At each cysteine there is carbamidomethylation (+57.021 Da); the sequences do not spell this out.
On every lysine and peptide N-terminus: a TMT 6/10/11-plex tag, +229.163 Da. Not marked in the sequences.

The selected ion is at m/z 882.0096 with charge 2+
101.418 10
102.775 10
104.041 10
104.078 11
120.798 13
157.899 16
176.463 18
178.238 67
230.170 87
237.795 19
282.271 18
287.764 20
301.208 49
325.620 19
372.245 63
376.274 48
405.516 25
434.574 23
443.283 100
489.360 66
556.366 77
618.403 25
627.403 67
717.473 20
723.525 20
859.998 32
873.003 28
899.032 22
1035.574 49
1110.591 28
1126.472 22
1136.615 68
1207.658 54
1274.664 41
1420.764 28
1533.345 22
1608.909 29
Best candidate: AAALATGCTVEIK
Posterior probability: 99%
Modified residues: only the fixed ones
Elemental formula: C71[13C]8H137N17[15N]2O23S
Monoisotopic mass: 1762.0065 Da
Precursor error: -1.0 ppm
Share of listed intensity explained: 64%
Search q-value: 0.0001
Observed mass: 1762.005 Da
Fragment annotation: 376.274 [y1+ +K], 489.360 [y2+ +I], 618.403 [y3+ +E], 717.473 [y4+ +V], 1035.574 [y7+ +GCT], 1136.615 [y8+ +T], 1207.658 [y9+ +A], 301.208 [b1+ +A], 372.245 [b2+ +A], 443.283 [b3+ +A], 556.366 [b4+ +L], 627.403 [b5+ +A], 1274.664 [b11+], 873.003 [p-H2O++], 230.170 [cleaved tag]

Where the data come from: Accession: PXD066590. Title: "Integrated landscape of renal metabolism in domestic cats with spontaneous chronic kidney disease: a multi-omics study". Species of origin: Felis catus. Conditions of this sample: material: kidney medulla. Digest: trypsin. The experiment used Orbitrap Fusion Lumos as its mass spectrometer.